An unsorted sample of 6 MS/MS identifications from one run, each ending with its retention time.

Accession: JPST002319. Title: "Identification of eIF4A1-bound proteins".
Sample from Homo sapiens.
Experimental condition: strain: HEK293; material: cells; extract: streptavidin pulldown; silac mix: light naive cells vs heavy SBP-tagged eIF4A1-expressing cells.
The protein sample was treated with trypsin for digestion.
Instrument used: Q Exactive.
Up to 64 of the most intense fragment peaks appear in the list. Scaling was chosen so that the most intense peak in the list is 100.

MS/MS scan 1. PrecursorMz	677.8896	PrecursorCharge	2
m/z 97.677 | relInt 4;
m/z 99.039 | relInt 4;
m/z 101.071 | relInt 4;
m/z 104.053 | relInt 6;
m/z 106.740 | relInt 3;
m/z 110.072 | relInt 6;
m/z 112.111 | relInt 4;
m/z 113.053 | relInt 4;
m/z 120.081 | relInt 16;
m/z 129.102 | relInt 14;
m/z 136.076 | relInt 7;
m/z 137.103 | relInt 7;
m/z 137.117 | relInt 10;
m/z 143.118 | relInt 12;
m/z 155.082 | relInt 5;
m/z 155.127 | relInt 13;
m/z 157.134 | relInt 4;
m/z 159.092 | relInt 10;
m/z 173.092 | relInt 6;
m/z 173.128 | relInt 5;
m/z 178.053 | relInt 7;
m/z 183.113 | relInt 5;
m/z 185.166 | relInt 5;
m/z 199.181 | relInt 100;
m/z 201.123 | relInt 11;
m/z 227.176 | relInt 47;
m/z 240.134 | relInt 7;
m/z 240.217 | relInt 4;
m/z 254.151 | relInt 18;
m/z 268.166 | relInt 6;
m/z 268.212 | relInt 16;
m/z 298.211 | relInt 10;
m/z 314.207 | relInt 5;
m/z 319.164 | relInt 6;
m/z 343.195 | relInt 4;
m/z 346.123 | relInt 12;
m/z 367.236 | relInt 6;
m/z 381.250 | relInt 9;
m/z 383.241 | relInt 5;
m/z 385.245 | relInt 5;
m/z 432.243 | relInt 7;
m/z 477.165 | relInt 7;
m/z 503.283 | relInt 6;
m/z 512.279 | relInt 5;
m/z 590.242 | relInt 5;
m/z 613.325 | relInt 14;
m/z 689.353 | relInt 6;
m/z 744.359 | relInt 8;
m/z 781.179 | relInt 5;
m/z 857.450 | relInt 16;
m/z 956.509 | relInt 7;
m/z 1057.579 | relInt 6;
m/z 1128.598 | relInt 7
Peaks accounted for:
| m/z | ion |
|---|---|
| 155.127 | y1 |
| 268.212 | y2 |
| 383.241 | y3 |
| 512.279 | y4 |
| 613.325 | y5 |
| 744.359 | y6 |
| 857.450 | y7 |
| 956.509 | y8 |
| 1057.579 | y9 |
| 1128.598 | y10 |
| 227.176 | b2 |
| 298.211 | b3 |
| 137.117 | y1-H2O |
| 381.250 | b4-H2O |
| 199.181 | a2 |
| 155.082 | int(AT-H2O) |
| 173.092 | int(AT) |
| 173.128 | int(TV-CO) |
| 183.113 | int(TV-H2O) |
| 201.123 | int(TV) |
| 314.207 | int(TVL) |
| 346.123 | int(TED) |
| 385.245 | int(IATV) |
| 477.165 | int(MTED) |
| 104.053 | Imm-M |
Best match: IIATVLMTEDIK[Label:13C(6)15N(2)] (99%)
Retention time: 74.3 min

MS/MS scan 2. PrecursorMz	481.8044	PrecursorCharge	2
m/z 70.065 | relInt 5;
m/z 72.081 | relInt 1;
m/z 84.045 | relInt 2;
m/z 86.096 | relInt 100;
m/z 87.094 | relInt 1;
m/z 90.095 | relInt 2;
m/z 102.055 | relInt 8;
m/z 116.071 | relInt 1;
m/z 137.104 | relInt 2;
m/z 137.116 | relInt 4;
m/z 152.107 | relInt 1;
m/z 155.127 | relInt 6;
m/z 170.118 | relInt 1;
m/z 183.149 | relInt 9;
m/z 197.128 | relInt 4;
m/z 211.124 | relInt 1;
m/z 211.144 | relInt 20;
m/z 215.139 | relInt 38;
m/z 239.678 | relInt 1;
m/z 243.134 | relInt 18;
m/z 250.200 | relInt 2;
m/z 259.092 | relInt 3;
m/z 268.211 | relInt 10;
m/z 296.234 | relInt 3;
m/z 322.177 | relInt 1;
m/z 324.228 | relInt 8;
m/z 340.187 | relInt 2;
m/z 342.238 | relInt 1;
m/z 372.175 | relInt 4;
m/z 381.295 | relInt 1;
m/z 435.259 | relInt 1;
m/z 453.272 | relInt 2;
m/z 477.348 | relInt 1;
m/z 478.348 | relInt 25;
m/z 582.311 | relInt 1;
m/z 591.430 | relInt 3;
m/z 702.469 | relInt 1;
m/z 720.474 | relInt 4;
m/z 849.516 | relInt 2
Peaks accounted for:
| m/z | ion |
|---|---|
| 155.127 | y1 |
| 268.211 | y2 |
| 381.295 | y3 |
| 478.348 | y4 |
| 239.678 | y4 2+ |
| 591.430 | y5 |
| 720.474 | y6 |
| 849.516 | y7 |
| 243.134 | b2 |
| 372.175 | b3 |
| 582.311 | b5 |
| 137.116 | y1-H2O |
| 250.200 | y2-H2O |
| 702.469 | y6-H2O |
| 215.139 | a2 |
| 183.149 | int(IP-CO) |
| 211.144 | int(IP) |
| 259.092 | int(EE) |
| 322.177 | int(EIP-H2O) |
| 324.228 | int(IPL) |
| 340.187 | int(EIP) |
| 453.272 | int(EIPL) |
| 70.065 | Imm-P |
| 84.045 | Imm-E-H2O |
| 86.096 | Imm-L/I |
| 102.055 | Imm-E |
Best match: LEEIPLIK[Label:13C(6)15N(2)] (99%)
Retention time: 65.2 min

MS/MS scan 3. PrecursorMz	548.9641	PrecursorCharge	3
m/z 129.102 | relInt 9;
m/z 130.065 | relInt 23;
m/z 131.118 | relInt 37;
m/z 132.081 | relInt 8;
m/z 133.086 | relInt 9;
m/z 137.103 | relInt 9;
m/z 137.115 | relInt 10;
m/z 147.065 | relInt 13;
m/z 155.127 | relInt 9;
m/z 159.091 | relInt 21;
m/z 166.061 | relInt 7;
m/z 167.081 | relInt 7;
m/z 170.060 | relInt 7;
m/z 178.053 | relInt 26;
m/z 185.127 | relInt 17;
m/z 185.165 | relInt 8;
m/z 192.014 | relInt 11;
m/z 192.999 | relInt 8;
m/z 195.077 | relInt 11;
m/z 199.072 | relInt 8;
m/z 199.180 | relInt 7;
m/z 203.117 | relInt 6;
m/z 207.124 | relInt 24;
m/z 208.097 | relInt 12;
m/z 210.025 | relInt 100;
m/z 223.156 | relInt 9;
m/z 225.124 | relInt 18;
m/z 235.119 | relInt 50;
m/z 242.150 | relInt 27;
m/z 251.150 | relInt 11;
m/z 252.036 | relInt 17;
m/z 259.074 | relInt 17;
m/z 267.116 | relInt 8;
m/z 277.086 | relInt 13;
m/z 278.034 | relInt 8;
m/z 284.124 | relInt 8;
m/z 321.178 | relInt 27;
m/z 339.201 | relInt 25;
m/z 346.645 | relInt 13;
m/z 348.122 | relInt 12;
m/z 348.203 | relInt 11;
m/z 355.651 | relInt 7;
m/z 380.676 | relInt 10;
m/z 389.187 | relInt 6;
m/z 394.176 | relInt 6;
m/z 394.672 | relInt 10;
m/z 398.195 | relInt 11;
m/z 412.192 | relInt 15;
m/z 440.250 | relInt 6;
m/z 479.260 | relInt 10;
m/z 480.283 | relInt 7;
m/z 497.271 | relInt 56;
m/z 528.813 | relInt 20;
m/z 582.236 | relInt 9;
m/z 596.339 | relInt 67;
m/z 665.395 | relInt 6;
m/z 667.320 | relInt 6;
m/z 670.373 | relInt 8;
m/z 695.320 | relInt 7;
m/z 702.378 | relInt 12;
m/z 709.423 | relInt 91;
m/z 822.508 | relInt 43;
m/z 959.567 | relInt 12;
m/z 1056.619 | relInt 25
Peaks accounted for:
| m/z | ion |
|---|---|
| 185.127 | y1 |
| 339.201 | y3 |
| 440.250 | y4 |
| 497.271 | y5 |
| 596.339 | y6 |
| 709.423 | y7 |
| 822.508 | y8 |
| 959.567 | y9 |
| 480.283 | y9 2+ |
| 1056.619 | y10 |
| 528.813 | y10 2+ |
| 242.150 | b2 |
| 389.187 | b3 |
| 412.192 | b7 2+ |
| 702.378 | b13 2+ |
| 479.260 | y5-H2O |
| 225.124 | b2-NH3 |
| 207.124 | int(PH-CO) |
| 223.156 | int(HI-CO) |
| 235.119 | int(PH) |
| 251.150 | int(HI) |
| 259.074 | int(M[Oxidation]E-H2O) |
| 277.086 | int(M[Oxidation]E) |
| 348.122 | int(M[Oxidation]EA) |
| 348.203 | int(PHI) |
Best match: LQM[Oxidation]EAPHIIVGTPGR[Label:13C(6)15N(4)] (99%)
Retention time: 60.1 min

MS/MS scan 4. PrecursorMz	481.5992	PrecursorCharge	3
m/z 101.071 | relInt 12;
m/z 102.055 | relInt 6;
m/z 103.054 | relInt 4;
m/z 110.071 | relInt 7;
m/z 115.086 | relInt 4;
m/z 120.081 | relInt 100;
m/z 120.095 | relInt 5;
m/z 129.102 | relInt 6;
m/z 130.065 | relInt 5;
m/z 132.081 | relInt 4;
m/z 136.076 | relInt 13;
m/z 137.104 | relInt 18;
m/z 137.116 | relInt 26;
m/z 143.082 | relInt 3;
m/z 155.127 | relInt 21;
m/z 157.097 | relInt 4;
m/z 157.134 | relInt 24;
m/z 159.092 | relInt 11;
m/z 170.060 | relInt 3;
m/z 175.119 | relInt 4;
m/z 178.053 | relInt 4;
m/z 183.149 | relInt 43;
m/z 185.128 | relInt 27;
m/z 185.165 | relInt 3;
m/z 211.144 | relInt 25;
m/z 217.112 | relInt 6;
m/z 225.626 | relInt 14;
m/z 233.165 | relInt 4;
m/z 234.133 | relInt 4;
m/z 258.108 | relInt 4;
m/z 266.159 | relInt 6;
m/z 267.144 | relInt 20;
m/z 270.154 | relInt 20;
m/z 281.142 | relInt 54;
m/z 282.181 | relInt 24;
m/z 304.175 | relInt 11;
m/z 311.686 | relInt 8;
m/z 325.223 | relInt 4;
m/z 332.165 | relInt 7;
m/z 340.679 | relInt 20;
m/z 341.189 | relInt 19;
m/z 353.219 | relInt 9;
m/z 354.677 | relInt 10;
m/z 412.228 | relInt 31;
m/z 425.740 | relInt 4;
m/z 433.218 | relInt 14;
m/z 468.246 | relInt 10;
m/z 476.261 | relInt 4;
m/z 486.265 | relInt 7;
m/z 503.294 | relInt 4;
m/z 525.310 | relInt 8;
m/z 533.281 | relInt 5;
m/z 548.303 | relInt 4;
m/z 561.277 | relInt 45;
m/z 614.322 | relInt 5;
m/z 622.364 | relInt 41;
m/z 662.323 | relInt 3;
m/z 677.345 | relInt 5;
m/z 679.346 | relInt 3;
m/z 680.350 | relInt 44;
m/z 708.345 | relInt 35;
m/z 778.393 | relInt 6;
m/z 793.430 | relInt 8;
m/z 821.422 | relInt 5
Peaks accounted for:
| m/z | ion |
|---|---|
| 155.127 | y1 |
| 270.154 | y2 |
| 341.189 | y3 |
| 412.228 | y4 |
| 525.310 | y5 |
| 622.364 | y6 |
| 311.686 | y6 2+ |
| 304.175 | b2 |
| 433.218 | b3 |
| 217.112 | b3 2+ |
| 561.277 | b4 |
| 281.142 | b4 2+ |
| 708.345 | b5 |
| 354.677 | b5 2+ |
| 821.422 | b6 |
| 137.116 | y1-H2O |
| 533.281 | a4 |
| 680.350 | a5 |
| 793.430 | a6 |
| 115.086 | int(AA-CO) |
| 143.082 | int(AA) |
| 157.134 | int(IA-CO) |
| 183.149 | int(IP-CO) |
| 185.128 | int(IA) |
| 211.144 | int(IP) |
| 258.108 | int(EQ) |
| 282.181 | int(PIA) |
| 353.219 | int(PIAA) |
| 468.246 | int(PIAAD) |
| 101.071 | Imm-Q |
| 102.055 | Imm-E |
| 110.071 | Imm-H |
| 120.081 | Imm-F |
Best match: R[Label:13C(6)15N(4)]HEQFIPIAADK[Label:13C(6)15N(2)] (99%)
Retention time: 45.9 min

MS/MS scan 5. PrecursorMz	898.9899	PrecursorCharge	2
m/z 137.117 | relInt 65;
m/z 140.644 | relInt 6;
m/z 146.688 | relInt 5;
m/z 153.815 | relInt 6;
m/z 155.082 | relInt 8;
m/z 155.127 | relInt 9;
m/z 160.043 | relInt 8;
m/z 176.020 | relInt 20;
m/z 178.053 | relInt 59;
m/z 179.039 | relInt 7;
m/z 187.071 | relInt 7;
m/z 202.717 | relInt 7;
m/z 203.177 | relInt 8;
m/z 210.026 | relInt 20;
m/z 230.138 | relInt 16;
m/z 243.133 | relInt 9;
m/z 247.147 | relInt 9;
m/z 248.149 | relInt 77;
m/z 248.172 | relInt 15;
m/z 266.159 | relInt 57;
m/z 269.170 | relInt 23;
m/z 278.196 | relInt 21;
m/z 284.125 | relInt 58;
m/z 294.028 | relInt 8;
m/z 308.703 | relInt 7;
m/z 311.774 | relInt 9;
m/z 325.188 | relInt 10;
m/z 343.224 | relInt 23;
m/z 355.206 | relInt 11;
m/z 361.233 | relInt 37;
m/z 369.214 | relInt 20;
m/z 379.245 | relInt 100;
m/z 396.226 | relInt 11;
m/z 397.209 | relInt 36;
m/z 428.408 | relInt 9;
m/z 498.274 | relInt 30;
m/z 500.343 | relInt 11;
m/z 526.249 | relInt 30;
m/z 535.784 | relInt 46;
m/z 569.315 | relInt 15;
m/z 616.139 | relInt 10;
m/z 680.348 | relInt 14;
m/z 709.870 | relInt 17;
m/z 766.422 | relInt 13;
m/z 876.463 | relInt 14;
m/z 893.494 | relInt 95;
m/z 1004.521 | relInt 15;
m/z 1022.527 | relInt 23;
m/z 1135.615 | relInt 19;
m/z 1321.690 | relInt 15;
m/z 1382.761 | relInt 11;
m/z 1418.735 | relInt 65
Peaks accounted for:
| m/z | ion |
|---|---|
| 155.127 | y1 |
| 269.170 | y2 |
| 498.274 | y4 |
| 569.315 | y5 |
| 893.494 | y8 |
| 1022.527 | y9 |
| 1135.615 | y10 |
| 1321.690 | y12 |
| 1418.735 | y13 |
| 709.870 | y13 2+ |
| 766.422 | y14 2+ |
| 266.159 | b2 |
| 379.245 | b3 |
| 137.117 | y1-H2O |
| 680.348 | y6-NH3 |
| 876.463 | y8-NH3 |
| 1004.521 | y9-H2O |
| 248.149 | b2-H2O |
| 361.233 | b3-H2O |
| 1382.761 | b13-H2O |
| 155.082 | int(PG) |
| 187.071 | int(GE) |
| 243.133 | int(EL) |
| 284.125 | int(PGE) |
| 325.188 | int(PVQ) |
| 396.226 | int(PVQA) |
| 397.209 | int(LPGE) |
| 526.249 | int(PGELE) |
Best match: EK[Label:13C(6)15N(2)]LPGELEPVQATQNK[Label:13C(6)15N(2)] (99%)
Retention time: 49.9 min

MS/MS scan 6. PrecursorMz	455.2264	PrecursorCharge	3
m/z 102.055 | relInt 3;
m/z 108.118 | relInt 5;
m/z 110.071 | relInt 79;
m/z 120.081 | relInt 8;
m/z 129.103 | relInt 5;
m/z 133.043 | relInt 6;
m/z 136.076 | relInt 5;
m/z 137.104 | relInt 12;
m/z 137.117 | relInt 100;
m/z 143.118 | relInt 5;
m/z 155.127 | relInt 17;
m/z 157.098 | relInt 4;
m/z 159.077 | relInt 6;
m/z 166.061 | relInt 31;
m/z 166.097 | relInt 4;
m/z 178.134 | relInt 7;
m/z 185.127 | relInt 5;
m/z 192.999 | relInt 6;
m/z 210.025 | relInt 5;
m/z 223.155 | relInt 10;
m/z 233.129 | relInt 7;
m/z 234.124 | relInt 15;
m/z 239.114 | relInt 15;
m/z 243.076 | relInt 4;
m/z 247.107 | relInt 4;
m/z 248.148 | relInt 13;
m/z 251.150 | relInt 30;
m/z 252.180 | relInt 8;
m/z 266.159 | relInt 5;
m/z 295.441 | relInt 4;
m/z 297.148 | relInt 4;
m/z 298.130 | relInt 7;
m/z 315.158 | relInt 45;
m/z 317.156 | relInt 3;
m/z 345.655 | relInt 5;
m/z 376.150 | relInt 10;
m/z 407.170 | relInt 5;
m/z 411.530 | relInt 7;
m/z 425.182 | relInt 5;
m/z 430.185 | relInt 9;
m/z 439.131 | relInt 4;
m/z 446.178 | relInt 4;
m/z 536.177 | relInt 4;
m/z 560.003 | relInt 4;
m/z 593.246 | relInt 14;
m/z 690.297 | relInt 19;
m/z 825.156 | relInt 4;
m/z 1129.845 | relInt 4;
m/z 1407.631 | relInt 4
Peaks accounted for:
| m/z | ion |
|---|---|
| 155.127 | y1 |
| 315.158 | y2 |
| 430.185 | y3 |
| 593.246 | y4 |
| 690.297 | y5 |
| 345.655 | y5 2+ |
| 251.150 | b2 |
| 137.117 | y1-H2O |
| 297.148 | y2-H2O |
| 298.130 | y2-NH3 |
| 223.155 | a2 |
| 159.077 | int(TG) |
| 239.114 | int(HT) |
| 248.148 | int(EK[Label:13C(6)15N(2)]-H2O) |
| 266.159 | int(EK[Label:13C(6)15N(2)]) |
| 376.150 | int(PYD) |
| 425.182 | int(HTGE) |
| 439.131 | int(YDC[Carbamidomethyl]) |
| 536.177 | int(PYDC[Carbamidomethyl]) |
| 102.055 | Imm-E |
| 110.071 | Imm-H |
| 133.043 | Imm-C(cam) |
| 136.076 | Imm-Y |
Best match: IHTGEK[Label:13C(6)15N(2)]PYDC[Carbamidomethyl]K[Label:13C(6)15N(2)] (99%)
Retention time: 24.2 min